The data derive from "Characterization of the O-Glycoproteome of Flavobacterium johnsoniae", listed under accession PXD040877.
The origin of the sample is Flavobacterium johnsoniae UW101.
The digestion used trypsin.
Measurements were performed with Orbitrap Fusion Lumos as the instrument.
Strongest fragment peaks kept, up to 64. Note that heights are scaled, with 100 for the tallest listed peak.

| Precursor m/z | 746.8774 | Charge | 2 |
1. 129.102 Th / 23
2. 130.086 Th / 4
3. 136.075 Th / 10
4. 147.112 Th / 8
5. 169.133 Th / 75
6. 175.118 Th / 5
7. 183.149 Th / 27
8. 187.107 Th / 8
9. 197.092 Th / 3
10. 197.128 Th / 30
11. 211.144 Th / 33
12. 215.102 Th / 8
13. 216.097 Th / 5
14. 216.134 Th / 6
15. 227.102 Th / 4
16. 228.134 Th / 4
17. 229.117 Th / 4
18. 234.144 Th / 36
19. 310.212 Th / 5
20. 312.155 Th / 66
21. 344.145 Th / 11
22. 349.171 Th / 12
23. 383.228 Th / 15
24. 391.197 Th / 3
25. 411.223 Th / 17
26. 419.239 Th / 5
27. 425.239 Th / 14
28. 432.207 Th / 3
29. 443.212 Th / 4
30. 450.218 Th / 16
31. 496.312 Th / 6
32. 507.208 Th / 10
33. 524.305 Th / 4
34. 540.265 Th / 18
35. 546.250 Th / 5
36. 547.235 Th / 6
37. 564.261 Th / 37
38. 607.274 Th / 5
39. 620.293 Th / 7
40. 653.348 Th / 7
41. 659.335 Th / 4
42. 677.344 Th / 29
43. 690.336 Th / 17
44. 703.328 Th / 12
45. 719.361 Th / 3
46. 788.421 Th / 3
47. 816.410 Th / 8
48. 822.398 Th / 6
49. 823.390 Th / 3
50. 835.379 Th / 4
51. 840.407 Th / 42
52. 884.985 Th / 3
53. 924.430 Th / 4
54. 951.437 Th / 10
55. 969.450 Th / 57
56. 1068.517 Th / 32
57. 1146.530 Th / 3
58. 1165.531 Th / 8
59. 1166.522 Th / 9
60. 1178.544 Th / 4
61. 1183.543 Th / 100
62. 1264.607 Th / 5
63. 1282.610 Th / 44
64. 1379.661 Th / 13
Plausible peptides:
#1 IPVDVEYLNTDSK 99%
Chemical formula: C66H105N15O24 | Calculated monoisotopic mass: 1491.7457 Da | Error: -3.6 ppm | Backbone bonds with an ion: 12 of 12 | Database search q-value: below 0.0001 | Neutral mass: 1491.740 Da
Peak assignments:
1. 129.102 Th / 23 "y1-H2O"
2. 130.086 Th / 4 "y1-NH3"
3. 136.075 Th / 10 "imm. Y"
4. 147.112 Th / 8 "y1"
5. 169.133 Th / 75 "int. PV-CO"
6. 175.118 Th / 5 "?"
7. 183.149 Th / 27 "a2"
8. 187.107 Th / 8 "int. VD-CO"
9. 197.092 Th / 3 "?"
10. 197.128 Th / 30 "int. PV"
11. 211.144 Th / 33 "b2"
12. 215.102 Th / 8 "int. VD"
13. 216.097 Th / 5 "int. NT"
14. 216.134 Th / 6 "y2-H2O"
15. 227.102 Th / 4 "?"
16. 228.134 Th / 4 "int. LN"
17. 229.117 Th / 4 "int. VE"
18. 234.144 Th / 36 "y2"
19. 310.212 Th / 5 "b3"
20. 312.155 Th / 66 "int. PVD"
21. 344.145 Th / 11 "int. DVE"
22. 349.171 Th / 12 "y3"
23. 383.228 Th / 15 "?"
24. 391.197 Th / 3 "int. YLN"
25. 411.223 Th / 17 "int. PVDV"
26. 419.239 Th / 5 "?"
27. 425.239 Th / 14 "b4"
28. 432.207 Th / 3 "y4-H2O"
29. 443.212 Th / 4 "int. VDVE"
30. 450.218 Th / 16 "y4"
31. 496.312 Th / 6 "a5"
32. 507.208 Th / 10 "int. DVEY"
33. 524.305 Th / 4 "b5"
34. 540.265 Th / 18 "int. PVDVE"
35. 546.250 Th / 5 "y5-H2O"
36. 547.235 Th / 6 "y5-NH3"
37. 564.261 Th / 37 "y5"
38. 607.274 Th / 5 "?"
39. 620.293 Th / 7 "?"
40. 653.348 Th / 7 "b6"
41. 659.335 Th / 4 "y6-H2O"
42. 677.344 Th / 29 "y6"
43. 690.336 Th / 17 "y12++"
44. 703.328 Th / 12 "int. PVDVEY"
45. 719.361 Th / 3 "?"
46. 788.421 Th / 3 "a7"
47. 816.410 Th / 8 "b7"
48. 822.398 Th / 6 "y7-H2O"
49. 823.390 Th / 3 "?"
50. 835.379 Th / 4 "?"
51. 840.407 Th / 42 "y7"
52. 884.985 Th / 3 "?"
53. 924.430 Th / 4 "?"
54. 951.437 Th / 10 "y8-H2O"
55. 969.450 Th / 57 "y8"
56. 1068.517 Th / 32 "y9"
57. 1146.530 Th / 3 "?"
58. 1165.531 Th / 8 "y10-H2O"
59. 1166.522 Th / 9 "y10-NH3"
60. 1178.544 Th / 4 "?"
61. 1183.543 Th / 100 "y10"
62. 1264.607 Th / 5 "y11-H2O"
63. 1282.610 Th / 44 "y11"
64. 1379.661 Th / 13 "y12"